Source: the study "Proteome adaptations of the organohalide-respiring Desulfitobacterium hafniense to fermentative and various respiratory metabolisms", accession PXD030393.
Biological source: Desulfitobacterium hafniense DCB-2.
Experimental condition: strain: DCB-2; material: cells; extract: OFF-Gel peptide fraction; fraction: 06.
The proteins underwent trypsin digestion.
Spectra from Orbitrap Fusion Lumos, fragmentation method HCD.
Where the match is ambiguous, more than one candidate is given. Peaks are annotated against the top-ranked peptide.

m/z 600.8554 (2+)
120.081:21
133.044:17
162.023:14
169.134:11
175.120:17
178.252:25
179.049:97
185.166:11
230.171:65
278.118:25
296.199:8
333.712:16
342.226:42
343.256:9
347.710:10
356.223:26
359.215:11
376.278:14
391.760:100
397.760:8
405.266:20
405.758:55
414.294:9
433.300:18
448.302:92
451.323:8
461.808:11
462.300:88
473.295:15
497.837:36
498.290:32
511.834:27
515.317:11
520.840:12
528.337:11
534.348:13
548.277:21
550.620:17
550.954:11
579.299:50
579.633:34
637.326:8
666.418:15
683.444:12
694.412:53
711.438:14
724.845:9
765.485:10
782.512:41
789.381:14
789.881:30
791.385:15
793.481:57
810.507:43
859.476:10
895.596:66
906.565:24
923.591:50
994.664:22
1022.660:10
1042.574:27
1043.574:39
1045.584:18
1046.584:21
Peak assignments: y1 = 179.049 | y2 = 278.118 | b1 = 359.215 | b2 = 515.317 | b4 = 711.438 | b4^2 = 356.223 | b5 = 810.507 | b5^2 = 405.758 | b6 = 923.591 | b6^2 = 462.300 | b7 = 1022.660 | b7^2 = 511.834 | b2-NH3 = 498.290 | b4-NH3 = 694.412 | b4-NH3^2 = 347.710 | b5-NH3 = 793.481 | b6-NH3 = 906.565 | a4 = 683.444 | a5 = 782.512 | a6 = 895.596 | a7 = 994.664 | int. PVV = 296.199 | immonium C(cam) = 133.044 | whole tag = 230.171
Top hit: (tmt)-ERPVVLVC(cam) 98%
Modified residues: a TMT 6/10/11-plex tag on the N-terminus and carbamidomethylation on C8
Elemental formula: C50[13C]4H94N13[15N]O14S
Theoretical neutral mass: 1199.6899 Da
Precursor error: +5.3 ppm
Cleavages seen: 6 of 7
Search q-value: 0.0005
Protein: 2-succinyl-5-enolpyruvyl-6-hydroxy-3-cyclohexene-1-carboxylate synthase (menD, B8FTY8)
Organism: Desulfitobacterium hafniense
Measured neutral mass: 1199.696 Da
Termini: one end was not made by the enzyme
Order taken from the database: P3-V4